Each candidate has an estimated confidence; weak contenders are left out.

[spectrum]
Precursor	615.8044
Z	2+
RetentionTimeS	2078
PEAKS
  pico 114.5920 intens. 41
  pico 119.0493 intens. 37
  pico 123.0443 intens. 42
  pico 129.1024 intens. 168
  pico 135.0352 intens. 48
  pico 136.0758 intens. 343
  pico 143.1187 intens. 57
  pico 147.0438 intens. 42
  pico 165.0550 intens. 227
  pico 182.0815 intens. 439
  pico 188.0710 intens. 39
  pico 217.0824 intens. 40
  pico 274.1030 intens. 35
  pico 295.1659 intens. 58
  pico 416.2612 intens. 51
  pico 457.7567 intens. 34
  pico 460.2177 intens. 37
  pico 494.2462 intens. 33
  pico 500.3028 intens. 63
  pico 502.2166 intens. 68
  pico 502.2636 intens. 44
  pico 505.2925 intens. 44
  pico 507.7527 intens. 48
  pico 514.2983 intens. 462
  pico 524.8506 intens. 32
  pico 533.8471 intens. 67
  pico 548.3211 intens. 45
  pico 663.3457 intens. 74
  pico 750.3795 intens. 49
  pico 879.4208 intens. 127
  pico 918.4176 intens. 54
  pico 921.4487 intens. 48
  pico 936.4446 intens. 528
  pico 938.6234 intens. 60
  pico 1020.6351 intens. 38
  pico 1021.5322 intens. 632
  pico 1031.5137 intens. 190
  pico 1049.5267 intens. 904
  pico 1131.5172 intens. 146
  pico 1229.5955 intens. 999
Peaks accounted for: [(136.08, "imm Y"), (182.08, "y1"), (217.08, "int. SE"), (274.10, "int. SEG"), (295.17, "y2"), (548.32, "b4"), (663.35, "b5"), (750.38, "b6"), (879.42, "b7"), (936.44, "b8"), (1021.53, "a9"), (1031.51, "b9-H2O"), (1049.53, "b9")]
Peptide call: KKYQDSEGLY
How sure: 99%
Precursor mass error: +1.2 ppm
Protein's organism: Homo sapiens
Observed mass: 1229.594 Da
Residues the ladder does not order: K1-Q4

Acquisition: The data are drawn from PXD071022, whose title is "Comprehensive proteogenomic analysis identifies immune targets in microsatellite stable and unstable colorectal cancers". Sample origin: Homo sapiens. The sample: material: primary tumor tissue (colon); clinical group: colorectal adenocarcinoma; extract: HLA class I peptides (W6/32 immunoprecipitation). These are peptides measured without any protease digest. These spectra were measured on Orbitrap Ascend.